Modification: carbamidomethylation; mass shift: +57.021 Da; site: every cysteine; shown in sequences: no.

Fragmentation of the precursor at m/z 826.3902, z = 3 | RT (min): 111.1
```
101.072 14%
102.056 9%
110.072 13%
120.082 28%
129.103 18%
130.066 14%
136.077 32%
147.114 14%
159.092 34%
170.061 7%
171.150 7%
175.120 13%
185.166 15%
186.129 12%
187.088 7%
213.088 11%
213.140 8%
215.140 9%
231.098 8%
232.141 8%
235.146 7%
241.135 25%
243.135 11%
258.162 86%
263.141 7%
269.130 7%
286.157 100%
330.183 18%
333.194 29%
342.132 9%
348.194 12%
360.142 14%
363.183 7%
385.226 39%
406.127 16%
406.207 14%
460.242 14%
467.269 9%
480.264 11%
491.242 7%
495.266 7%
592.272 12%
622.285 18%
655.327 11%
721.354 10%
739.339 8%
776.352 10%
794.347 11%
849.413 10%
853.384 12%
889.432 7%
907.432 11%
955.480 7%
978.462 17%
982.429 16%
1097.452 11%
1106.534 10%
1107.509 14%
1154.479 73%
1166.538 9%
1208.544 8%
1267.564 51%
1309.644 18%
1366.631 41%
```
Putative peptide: EGGEHGNILAQYTEEQVMQMGR
Confidence: 0.90
Modifications: none
Monoisotopic mass: 2476.1111 Da
Precursor mass error: +15.2 ppm
Matched intensity: 19%
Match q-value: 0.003
Source protein: Hgt19p (HGT19, Q5A7L9)
Position in protein: 43-64
Taxon: Candida albicans
Observed mass: 2476.149 Da
Residues whose order the peaks leave open: E1-I8
What each peak is: Q immonium 101.072, a1+ 102.056, H immonium 110.072, Y immonium 136.077, y1+ 175.120, y2+ 232.141, y3+ 363.183, y4+ 491.242, y5+ 622.285, y6+ 721.354, b8+ 794.347, y7+ 849.413, b9+ 907.432, b10+ 978.462, b11+ 1106.534, y9+ 1107.509, y10+ 1208.544

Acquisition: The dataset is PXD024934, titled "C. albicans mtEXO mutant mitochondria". Taxon: Candida albicans. Experimental condition: material: isolated mitochondria; extract: FASP trypsin digest. The protease here was trypsin. Spectra from LTQ Orbitrap Elite, fragmentation method HCD.